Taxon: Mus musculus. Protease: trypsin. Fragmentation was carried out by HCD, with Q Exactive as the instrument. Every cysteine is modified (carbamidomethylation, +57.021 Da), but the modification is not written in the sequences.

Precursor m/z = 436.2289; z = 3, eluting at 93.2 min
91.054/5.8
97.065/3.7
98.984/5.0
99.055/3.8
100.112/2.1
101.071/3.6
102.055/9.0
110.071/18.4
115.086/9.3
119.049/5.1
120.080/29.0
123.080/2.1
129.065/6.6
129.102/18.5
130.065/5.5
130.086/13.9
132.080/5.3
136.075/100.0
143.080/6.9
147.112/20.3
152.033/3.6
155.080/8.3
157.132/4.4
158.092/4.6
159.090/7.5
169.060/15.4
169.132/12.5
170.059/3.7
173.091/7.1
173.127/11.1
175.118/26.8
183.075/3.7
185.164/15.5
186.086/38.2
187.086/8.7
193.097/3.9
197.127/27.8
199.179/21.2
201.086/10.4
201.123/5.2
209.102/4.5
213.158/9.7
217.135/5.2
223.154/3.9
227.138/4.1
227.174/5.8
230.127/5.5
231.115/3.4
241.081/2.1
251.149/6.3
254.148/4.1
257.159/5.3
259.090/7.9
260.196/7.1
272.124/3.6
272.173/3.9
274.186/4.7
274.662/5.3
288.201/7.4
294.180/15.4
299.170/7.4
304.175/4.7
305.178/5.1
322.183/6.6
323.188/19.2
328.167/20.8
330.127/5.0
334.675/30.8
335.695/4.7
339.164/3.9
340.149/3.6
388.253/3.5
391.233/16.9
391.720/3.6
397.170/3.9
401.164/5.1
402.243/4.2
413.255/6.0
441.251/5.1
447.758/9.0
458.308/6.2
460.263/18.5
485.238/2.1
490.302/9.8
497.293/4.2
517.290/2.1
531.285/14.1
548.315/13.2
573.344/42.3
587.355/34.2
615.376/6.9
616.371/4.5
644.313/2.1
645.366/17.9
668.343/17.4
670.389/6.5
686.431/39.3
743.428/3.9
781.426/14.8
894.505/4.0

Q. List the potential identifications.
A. AAEEVGYPVMIK [almost certain]

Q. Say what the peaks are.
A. 102.055 immonium E; 115.086 a(2); 129.102 y(1)-H2O; 130.086 y(1)-NH3; 136.075 immonium Y; 143.080 b(2); 147.112 y(1); 260.196 y(2); 272.124 b(3); 294.180 y(5)^2; 328.167 internal PVM; 330.127 internal AEE; 391.233 y(3); 401.164 b(4); 441.251 internal PVMI; 490.302 y(4); 587.355 y(5)
Likely interfering peptide: EALVILHENIR [z=3] - 175.118 y(1); 201.086 b(2); 288.201 y(2); 402.243 y(3); 531.285 y(4); 668.343 y(5); 781.426 y(6); 894.505 y(7)